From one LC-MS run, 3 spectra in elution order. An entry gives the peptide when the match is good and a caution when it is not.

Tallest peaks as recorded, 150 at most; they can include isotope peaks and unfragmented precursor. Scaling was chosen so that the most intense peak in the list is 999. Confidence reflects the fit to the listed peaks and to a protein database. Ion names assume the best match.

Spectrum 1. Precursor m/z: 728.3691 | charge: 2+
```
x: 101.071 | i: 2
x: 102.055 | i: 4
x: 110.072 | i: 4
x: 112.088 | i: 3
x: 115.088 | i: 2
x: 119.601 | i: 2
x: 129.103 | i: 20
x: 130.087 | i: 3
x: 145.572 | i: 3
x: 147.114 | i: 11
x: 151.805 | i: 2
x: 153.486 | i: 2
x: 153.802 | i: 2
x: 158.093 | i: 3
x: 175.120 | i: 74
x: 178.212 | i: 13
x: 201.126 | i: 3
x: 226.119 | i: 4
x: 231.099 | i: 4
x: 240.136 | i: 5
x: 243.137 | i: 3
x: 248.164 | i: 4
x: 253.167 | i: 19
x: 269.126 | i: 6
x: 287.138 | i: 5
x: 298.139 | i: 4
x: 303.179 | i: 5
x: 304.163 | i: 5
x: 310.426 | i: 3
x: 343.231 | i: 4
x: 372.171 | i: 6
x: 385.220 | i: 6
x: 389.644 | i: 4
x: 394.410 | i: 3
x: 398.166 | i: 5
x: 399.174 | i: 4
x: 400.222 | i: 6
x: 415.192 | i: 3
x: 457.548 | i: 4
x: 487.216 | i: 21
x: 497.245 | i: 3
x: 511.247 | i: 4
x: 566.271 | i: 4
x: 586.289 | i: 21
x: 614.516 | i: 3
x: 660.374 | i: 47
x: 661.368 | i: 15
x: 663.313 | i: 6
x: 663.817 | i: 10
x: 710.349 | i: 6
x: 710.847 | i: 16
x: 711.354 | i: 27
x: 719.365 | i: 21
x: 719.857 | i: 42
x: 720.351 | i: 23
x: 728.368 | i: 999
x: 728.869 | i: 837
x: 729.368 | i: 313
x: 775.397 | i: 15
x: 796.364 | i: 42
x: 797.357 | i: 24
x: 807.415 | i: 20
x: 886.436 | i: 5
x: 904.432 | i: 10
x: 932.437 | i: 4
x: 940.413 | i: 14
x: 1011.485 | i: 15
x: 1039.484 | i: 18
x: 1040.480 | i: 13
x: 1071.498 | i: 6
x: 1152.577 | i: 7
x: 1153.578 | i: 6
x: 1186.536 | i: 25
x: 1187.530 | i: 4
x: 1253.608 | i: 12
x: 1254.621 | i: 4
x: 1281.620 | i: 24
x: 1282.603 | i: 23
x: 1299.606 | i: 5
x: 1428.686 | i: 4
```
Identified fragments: 175.12 = y1 +R; 304.16 = y2 +E; 660.37 = y6; 775.40 = y7 +D; 886.44 = y8 +E[Dehydrated]; 1071.50 = y10 +GQ; 1186.54 = y11 +D; 385.22 = b3 +LRD; 796.36 = b7; 940.41 = b9 +GS; 1039.48 = b10 +V; 1152.58 = b11 +I; 1281.62 = b12 +E; 158.09 = y1-NH3; 287.14 = y2-NH3; 400.22 = y3-NH3; 253.17 = b2-NH3; 663.31 = b6-H2O; 511.25 = b10-H2O(2+); 1011.49 = a10; 1253.61 = a12; 719.37 = prec-H2O(2+); 719.86 = prec-NH3(2+); 728.37 = prec(2+); 243.14 = internal IE; 101.07 = immonium Q; 102.06 = immonium E; 112.09 = immonium R-NH3; 661.37 = y6 M+1; 720.35 = prec-NH3(2+) M+1; 728.87 = prec(2+) M+1; 729.37 = prec(2+) M+2; 797.36 = b7 M+1; 1040.48 = b10 M+1; 1153.58 = b11 M+1; 1187.53 = y11 M+1; 1254.62 = a12 M+1; 1282.60 = b12 M+1
Plausible peptides:
* LRDGQE[Dehydrated]DGSVIER 65%
* LRD[Dehydrated]GQEDGSVIER 5%
The fragments leave the site open.
Precursor neutral mass: 1454.724 Da

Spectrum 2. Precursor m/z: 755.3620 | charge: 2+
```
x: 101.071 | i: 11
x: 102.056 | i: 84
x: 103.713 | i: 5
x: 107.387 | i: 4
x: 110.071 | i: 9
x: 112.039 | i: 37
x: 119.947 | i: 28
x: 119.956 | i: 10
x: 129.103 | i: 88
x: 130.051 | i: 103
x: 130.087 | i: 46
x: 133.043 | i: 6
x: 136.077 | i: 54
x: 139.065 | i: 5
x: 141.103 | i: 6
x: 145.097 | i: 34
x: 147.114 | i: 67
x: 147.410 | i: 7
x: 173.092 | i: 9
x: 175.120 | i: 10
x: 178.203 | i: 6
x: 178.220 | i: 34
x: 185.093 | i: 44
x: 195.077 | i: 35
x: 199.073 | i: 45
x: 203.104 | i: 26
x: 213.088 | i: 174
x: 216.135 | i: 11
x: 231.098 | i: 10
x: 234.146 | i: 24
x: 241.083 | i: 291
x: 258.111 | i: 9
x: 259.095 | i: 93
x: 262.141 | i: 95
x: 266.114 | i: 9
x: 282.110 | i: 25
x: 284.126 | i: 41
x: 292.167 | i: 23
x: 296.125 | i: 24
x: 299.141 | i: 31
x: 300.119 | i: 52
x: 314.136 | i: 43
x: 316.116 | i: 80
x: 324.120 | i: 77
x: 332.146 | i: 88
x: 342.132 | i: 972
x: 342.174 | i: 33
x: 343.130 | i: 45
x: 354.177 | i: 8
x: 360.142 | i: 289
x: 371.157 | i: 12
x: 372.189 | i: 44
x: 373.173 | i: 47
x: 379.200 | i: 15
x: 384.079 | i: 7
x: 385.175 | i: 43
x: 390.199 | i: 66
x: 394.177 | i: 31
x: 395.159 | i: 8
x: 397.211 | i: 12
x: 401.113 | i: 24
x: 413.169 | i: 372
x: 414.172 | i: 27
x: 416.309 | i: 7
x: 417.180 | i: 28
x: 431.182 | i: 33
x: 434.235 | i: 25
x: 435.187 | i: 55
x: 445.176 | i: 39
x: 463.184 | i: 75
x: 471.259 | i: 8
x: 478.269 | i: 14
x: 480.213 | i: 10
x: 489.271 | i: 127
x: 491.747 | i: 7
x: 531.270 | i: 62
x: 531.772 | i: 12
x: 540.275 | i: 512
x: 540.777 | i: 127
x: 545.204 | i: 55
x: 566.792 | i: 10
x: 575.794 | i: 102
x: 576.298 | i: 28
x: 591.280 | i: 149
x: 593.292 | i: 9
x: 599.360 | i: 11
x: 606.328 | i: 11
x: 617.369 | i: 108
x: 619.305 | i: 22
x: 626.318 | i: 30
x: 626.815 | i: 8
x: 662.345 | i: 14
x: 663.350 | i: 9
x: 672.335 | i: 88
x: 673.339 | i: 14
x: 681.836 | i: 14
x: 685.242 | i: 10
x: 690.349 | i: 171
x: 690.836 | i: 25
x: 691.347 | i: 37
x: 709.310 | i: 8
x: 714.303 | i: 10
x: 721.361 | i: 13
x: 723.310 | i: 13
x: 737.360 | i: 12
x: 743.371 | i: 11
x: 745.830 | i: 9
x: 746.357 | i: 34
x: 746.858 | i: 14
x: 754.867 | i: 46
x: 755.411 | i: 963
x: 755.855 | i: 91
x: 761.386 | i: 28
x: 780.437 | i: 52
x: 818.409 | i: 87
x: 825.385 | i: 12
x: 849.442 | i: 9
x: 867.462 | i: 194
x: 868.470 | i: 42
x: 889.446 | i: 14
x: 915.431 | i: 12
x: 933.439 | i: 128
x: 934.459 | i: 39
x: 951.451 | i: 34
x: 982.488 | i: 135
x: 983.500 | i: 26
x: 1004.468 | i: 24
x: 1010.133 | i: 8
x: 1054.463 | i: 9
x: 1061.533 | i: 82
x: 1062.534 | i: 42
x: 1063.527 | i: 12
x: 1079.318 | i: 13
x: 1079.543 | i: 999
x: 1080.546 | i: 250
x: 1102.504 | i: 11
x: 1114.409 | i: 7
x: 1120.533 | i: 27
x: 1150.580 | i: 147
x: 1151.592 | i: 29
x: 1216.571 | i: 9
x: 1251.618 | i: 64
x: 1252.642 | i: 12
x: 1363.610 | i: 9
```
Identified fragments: 147.11 = y1 +K; 262.14 = y2 +D; 390.20 = y3 +Q; 489.27 = y4 +V; 617.37 = y5 +K; 780.44 = y6 +Y; 867.46 = y7 +S; 434.24 = y7(2+); 982.49 = y8 +D; 491.75 = y8(2+); 1079.54 = y9 +P; 540.28 = y9(2+); 1150.58 = y10 +A; 575.79 = y10(2+); 1251.62 = y11 +T; 626.32 = y11(2+); 690.84 = y12(2+) +E; 130.05 = b1 +[Acetyl]-S; 259.10 = b2 +E; 360.14 = b3 +T; 431.18 = b4 +A; 1120.53 = b10; 1363.61 = b12 +QD; 129.10 = y1-H2O; 130.09 = y1-NH3; 372.19 = y3-H2O; 373.17 = y3-NH3; 471.26 = y4-H2O; 599.36 = y5-H2O; 849.44 = y7-H2O; 1061.53 = y9-H2O; 531.27 = y9-H2O(2+); 566.79 = y10-H2O(2+); 681.84 = y12-H2O(2+); 241.08 = b2-H2O; 342.13 = b3-H2O; 413.17 = b4-H2O; 1102.50 = b10-H2O; 102.06 = a1; 231.10 = a2; 332.15 = a3; 746.36 = prec-H2O(2+); 145.10 = internal TA-CO; 173.09 = internal TA; 185.09 = internal PD-CO; 213.09 = internal PD; 282.11 = internal PDS-H2O; 284.13 = internal APD; 292.17 = internal YK; 300.12 = internal PDS; 371.16 = internal APDS; 379.20 = internal SYK; 385.18 = internal TAPD; 463.18 = internal PDSY; 478.27 = internal SYKV; 591.28 = internal PDSYK; 690.35 = internal PDSYKV; 101.07 = immonium Q; 136.08 = immonium Y; 343.13 = b3-H2O M+1; 414.17 = b4-H2O M+1; 531.77 = y9-H2O(2+) M+1; 540.78 = y9(2+) M+1; 576.30 = y10(2+) M+1; 626.82 = y11(2+) M+1; 691.35 = y12(2+) M+1; 746.86 = prec-H2O(2+) M+1; 868.47 = y7 M+1; 983.50 = y8 M+1; 1062.53 = y9-H2O M+1; 1063.53 = y9-H2O M+2; 1080.55 = y9 M+1; 1151.59 = y10 M+1; 1252.64 = y11 M+1
Plausible peptides:
* [Acetyl]-SETAPDSYKVQDK 90%
Elemental formula: C64H100N16O26; Mass error: +6.6 ppm; Bond coverage: 12 of 12; Precursor neutral mass: 1508.709 Da

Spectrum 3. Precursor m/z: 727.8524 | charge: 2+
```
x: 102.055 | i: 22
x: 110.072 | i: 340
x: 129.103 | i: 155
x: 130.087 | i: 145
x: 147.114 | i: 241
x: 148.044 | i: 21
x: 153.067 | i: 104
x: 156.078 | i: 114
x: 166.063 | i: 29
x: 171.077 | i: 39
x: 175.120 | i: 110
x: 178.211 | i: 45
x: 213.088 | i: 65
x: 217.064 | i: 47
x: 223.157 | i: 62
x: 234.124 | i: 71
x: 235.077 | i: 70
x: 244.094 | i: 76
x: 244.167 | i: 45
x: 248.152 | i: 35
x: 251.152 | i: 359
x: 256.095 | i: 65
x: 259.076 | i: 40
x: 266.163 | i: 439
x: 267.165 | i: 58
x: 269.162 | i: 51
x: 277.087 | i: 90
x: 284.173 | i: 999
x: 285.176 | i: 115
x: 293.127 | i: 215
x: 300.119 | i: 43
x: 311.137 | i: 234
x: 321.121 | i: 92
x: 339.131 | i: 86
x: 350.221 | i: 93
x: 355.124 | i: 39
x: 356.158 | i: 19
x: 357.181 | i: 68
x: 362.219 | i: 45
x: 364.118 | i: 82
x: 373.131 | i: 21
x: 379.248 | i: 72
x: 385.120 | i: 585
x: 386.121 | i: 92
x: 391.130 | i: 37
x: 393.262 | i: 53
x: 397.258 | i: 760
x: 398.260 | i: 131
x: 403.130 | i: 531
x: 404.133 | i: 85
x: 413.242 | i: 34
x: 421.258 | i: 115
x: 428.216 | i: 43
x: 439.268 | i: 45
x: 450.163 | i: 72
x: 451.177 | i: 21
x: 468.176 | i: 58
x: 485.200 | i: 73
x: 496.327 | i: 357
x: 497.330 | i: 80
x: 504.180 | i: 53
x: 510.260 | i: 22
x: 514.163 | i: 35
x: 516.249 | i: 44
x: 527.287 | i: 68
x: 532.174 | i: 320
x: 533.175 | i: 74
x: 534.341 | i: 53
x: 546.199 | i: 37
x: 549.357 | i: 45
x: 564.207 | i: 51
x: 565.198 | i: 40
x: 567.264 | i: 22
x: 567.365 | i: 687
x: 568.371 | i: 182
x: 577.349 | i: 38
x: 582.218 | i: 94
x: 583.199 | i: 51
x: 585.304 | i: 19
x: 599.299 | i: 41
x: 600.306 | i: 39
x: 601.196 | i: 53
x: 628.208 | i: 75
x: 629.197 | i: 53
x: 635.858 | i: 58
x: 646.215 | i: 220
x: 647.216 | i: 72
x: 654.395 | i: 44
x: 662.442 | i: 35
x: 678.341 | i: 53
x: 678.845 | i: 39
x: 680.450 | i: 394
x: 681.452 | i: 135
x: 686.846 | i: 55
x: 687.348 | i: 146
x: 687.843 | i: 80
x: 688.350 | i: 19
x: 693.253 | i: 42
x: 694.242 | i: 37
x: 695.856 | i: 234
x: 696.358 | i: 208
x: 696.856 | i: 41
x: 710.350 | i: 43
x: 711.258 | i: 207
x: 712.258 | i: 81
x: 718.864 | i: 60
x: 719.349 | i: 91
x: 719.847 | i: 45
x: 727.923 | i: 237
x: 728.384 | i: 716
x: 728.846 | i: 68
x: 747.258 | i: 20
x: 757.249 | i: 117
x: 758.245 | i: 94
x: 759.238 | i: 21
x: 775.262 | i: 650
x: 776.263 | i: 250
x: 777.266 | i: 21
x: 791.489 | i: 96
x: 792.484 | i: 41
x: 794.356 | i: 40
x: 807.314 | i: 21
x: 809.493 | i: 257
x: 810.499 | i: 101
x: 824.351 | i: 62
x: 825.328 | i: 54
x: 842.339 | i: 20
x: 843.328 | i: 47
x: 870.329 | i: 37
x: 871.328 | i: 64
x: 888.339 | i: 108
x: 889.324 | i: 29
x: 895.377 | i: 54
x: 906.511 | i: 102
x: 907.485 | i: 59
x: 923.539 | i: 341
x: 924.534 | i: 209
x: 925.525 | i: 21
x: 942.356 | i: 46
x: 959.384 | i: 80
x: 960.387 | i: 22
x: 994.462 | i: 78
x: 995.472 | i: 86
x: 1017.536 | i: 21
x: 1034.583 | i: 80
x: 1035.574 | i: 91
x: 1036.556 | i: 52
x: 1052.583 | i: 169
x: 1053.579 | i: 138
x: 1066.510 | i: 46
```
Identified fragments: 147.11 = y1 +K; 284.17 = y2 +H; 397.26 = y3 +L; 496.33 = y4 +V; 567.37 = y5 +A; 680.45 = y6 +I; 809.49 = y7 +E; 923.54 = y8 +N; 1052.58 = y9 +E; 256.10 = b3 +EGS[Dehydrated]; 403.13 = b4 +M[Oxidation]; 532.17 = b5 +E; 646.22 = b6 +N; 775.26 = b7 +E; 888.34 = b8 +I; 959.38 = b9 +A; 129.10 = y1-H2O; 130.09 = y1-NH3; 266.16 = y2-H2O; 379.25 = y3-H2O; 791.49 = y7-H2O; 906.51 = y8-NH3; 339.13 = b4-CH4SO; 385.12 = b4-H2O; 468.18 = b5-CH4SO; 514.16 = b5-H2O; 582.22 = b6-CH4SO; 628.21 = b6-H2O; 629.20 = b6-NH3; 711.26 = b7-CH4SO; 757.25 = b7-H2O; 824.35 = b8-CH4SO; 870.33 = b8-H2O; 871.33 = b8-NH3; 895.38 = b9-CH4SO; 942.36 = b9-NH3; 994.46 = b10-CH4SO; 102.06 = a1; 504.18 = a5; 747.26 = a7; 695.86 = prec-CH4SO(2+); 719.35 = prec-NH3(2+); 217.06 = internal S[Dehydrated]M[Oxidation]; 223.16 = internal LH-CO; 244.09 = internal EN; 251.15 = internal LH; 259.08 = internal M[Oxidation]E-H2O; 277.09 = internal M[Oxidation]E; 350.22 = internal VLH; 357.18 = internal NEI; 391.13 = internal M[Oxidation]EN; 413.24 = internal EIAV; 421.26 = internal AVLH; 428.22 = internal NEIA; 110.07 = immonium H; 267.17 = y2-H2O M+1; 285.18 = y2 M+1; 386.12 = b4-H2O M+1; 398.26 = y3 M+1; 404.13 = b4 M+1; 497.33 = y4 M+1; 533.18 = b5 M+1; 568.37 = y5 M+1; 647.22 = b6 M+1; 681.45 = y6 M+1; 696.36 = prec-CH4SO(2+) M+1; 696.86 = prec-CH4SO(2+) M+2; 712.26 = b7-CH4SO M+1; 719.85 = prec-NH3(2+) M+1; 758.25 = b7-H2O M+1; 759.24 = b7-H2O M+2; 776.26 = b7 M+1; 777.27 = b7 M+2; 792.48 = y7-H2O M+1; 810.50 = y7 M+1; 924.53 = y8 M+1; 925.53 = y8 M+2; 960.39 = b9 M+1; 995.47 = b10-CH4SO M+1; 1053.58 = y9 M+1
Plausible peptides:
* EGS[Dehydrated]M[Oxidation]ENEIAVLHK 50%
* E[Dehydrated]GSM[Oxidation]ENEIAVLHK 40%
The fragments leave the site open.
Precursor neutral mass: 1453.690 Da

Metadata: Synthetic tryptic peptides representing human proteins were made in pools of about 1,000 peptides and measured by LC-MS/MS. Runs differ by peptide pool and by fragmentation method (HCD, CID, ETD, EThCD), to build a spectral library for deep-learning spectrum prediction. Conditions of this sample: run type: standard; material: synthetic tryptic peptide pool. Instrument and fragmentation method: Orbitrap Fusion ETD, HCD. No biological sample was used; the peptides were synthesised.